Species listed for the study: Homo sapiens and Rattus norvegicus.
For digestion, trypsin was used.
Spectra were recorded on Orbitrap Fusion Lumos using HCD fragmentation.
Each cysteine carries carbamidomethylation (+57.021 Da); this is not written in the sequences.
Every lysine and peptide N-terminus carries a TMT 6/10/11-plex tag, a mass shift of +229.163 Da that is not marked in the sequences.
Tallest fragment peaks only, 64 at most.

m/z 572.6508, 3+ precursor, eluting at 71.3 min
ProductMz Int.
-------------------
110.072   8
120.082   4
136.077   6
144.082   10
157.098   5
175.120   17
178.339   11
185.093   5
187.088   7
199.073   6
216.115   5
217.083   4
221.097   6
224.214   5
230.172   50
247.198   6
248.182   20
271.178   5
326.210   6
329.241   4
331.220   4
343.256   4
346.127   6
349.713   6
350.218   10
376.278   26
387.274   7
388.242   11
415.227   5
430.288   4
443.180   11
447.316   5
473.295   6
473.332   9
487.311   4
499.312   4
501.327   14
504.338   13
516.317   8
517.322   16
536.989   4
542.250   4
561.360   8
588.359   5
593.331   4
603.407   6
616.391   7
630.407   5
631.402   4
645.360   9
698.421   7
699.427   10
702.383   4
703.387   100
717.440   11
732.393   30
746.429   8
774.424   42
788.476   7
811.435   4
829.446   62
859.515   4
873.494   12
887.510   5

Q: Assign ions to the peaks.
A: 157.098 internal PS-28; 175.120 y1; 185.093 internal PS; 199.073 internal SE-18; 217.083 internal SE; 230.172 intact tag; 271.178 y2-17; 331.220 b1; 346.127 internal SEE; 387.274 y3; 388.242 b2; 415.227 y7^2; 443.180 internal PSEE; 473.332 a3; 501.327 b3; 516.317 y4; 542.250 internal PSEEV; 588.359 b4; 645.360 y5; 703.387 b5; 732.393 y6; 746.429 a6; 774.424 b6; 811.435 y7-18; 829.446 y7; 859.515 a7; 887.510 b7

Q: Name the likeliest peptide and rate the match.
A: TGISDALPSEEVLR
Estimated probability: 0.99

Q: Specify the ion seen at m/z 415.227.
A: Identity of m/z 415.227: y7^2 - the last 7 residues (PSEEVLR), charge 2+.